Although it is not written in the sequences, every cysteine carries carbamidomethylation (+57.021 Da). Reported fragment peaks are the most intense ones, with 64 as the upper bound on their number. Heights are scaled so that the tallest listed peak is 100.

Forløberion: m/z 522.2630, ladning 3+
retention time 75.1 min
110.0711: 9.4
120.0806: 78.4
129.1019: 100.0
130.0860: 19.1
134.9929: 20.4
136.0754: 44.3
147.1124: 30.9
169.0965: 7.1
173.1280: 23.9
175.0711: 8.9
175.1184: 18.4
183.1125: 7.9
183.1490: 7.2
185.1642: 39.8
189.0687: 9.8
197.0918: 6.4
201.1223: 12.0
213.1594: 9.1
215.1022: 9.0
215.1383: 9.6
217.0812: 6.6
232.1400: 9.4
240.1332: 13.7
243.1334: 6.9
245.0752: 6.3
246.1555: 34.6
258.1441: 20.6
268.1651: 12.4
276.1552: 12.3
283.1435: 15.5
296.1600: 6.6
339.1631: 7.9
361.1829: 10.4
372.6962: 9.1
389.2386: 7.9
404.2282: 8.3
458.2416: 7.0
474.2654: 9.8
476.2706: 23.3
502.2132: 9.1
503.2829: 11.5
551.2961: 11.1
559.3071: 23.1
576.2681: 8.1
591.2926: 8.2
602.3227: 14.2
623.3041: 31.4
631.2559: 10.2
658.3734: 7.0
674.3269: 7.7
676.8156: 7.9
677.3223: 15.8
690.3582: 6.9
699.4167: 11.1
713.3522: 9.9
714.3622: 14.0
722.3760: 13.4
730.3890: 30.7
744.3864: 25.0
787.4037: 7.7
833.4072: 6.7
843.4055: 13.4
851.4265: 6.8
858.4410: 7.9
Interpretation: LVKEEDEVM[Oxidation]SLEK
Confidence: 99%
PTMs: oxidation on M9
Molecular formula: C66H113N15O26S
Monoisotopic mass: 1563.7702 Da
Mass error: -1.9 ppm
Matched intensity: 38%
Bond coverage: 8 of 12
Precursor neutral mass: 1563.767 Da
Residues the ladder does not order: L1-V2, K3-D6
Fragment ions:
110.0711: 9.4 ?
120.0806: 78.4 ?
129.1019: 100.0 y1-H2O
130.0860: 19.1 y1-NH3
134.9929: 20.4 ?
136.0754: 44.3 ?
147.1124: 30.9 y1
169.0965: 7.1 ?
173.1280: 23.9 ?
175.0711: 8.9 ?
175.1184: 18.4 ?
183.1125: 7.9 ?
183.1490: 7.2 ?
185.1642: 39.8 a2
189.0687: 9.8 ?
197.0918: 6.4 ?
201.1223: 12.0 ?
213.1594: 9.1 b2
215.1022: 9.0 ?
215.1383: 9.6 ?
217.0812: 6.6 ?
232.1400: 9.4 ?
240.1332: 13.7 ?
243.1334: 6.9 ?
245.0752: 6.3 ?
246.1555: 34.6 ?
258.1441: 20.6 y2-H2O
268.1651: 12.4 ?
276.1552: 12.3 y2
283.1435: 15.5 ?
296.1600: 6.6 ?
339.1631: 7.9 ?
361.1829: 10.4 ?
372.6962: 9.1 ?
389.2386: 7.9 y3
404.2282: 8.3 ?
458.2416: 7.0 ?
474.2654: 9.8 ?
476.2706: 23.3 y4
502.2132: 9.1 int. KEED
503.2829: 11.5 ?
551.2961: 11.1 ?
559.3071: 23.1 y5-CH4SO
576.2681: 8.1 ?
591.2926: 8.2 ?
602.3227: 14.2 ?
623.3041: 31.4 y5
631.2559: 10.2 ?
658.3734: 7.0 y6-CH4SO
674.3269: 7.7 ?
676.8156: 7.9 y11²⁺
677.3223: 15.8 ?
690.3582: 6.9 ?
699.4167: 11.1 ?
713.3522: 9.9 ?
714.3622: 14.0 b6
722.3760: 13.4 y6
730.3890: 30.7 ?
744.3864: 25.0 ?
787.4037: 7.7 ?
833.4072: 6.7 y7-H2O
843.4055: 13.4 b7
851.4265: 6.8 ?
858.4410: 7.9 ?

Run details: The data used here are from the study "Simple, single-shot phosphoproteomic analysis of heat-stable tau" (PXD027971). Species listed for the study: Macaca mulatta and Rattus norvegicus. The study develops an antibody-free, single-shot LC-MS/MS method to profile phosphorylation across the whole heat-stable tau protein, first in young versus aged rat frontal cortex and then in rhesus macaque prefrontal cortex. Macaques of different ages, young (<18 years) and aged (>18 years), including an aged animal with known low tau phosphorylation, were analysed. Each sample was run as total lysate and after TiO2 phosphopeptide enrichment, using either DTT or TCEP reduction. Recorded for this sample: material: dorsolateral prefrontal cortex; time: 15.5 years of age; age group: young; extract: heat-stable fraction, total lysate (unenriched). The digest was prepared with trypsin. Note that the instrument was Q Exactive.